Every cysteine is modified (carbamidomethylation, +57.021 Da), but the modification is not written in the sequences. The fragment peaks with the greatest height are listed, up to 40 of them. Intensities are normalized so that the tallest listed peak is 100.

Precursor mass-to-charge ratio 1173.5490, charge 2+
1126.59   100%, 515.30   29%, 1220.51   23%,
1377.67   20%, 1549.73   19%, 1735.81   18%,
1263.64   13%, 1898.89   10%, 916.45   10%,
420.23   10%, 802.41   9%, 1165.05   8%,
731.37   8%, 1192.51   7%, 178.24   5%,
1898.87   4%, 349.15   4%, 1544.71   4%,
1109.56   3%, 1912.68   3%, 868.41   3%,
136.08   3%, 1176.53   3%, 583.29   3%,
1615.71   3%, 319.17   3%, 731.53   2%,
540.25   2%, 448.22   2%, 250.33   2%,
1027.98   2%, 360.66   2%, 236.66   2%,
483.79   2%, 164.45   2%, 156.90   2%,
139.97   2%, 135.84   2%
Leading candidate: AGYGVYWGDNHPLNASEPVSGR
Posterior probability: 0.99
Formula: C104H148N30O33; Bonds covered: 13 of 21; From protein: Ribonuclease H1-like (LOC113492828, A0A7E5VDC7); Position in protein: 29-50; Organism: Trichoplusia ni; Observed mass: 2345.083 Da; Stretches of unproven order: A1-Y3, G8-D9, P12-L13, S16-E17, P18-V19, S20-R22
Peaks accounted for: 136.08 immonium Y, 319.17 y3, 349.15 b4, 420.23 a5, 448.22 b5, 515.30 y5, 731.37 y7, 802.41 y8, 868.41 y16²⁺, 916.45 y9, 1027.98 y19²⁺, 1109.56 y11-NH3, 1126.59 y11, 1165.05 precursor-NH3²⁺, 1192.51 a11, 1220.51 b11, 1263.64 y12, 1377.67 y13, 1544.71 b14, 1549.73 y15, 1615.71 b15, 1735.81 y16, 1898.87 y17

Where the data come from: Species listed for the study: Spodoptera frugiperda and Trichoplusia ni. Conditions of this sample: strain: High Five; material: cells; extract: tryptic peptides, high pH reversed-phase prefractionated; method: MaxQuant Andromeda peak list, HCD FTMS. Digestion protease: trypsin. Charge deconvolution was applied to those fragments whose charge was readable.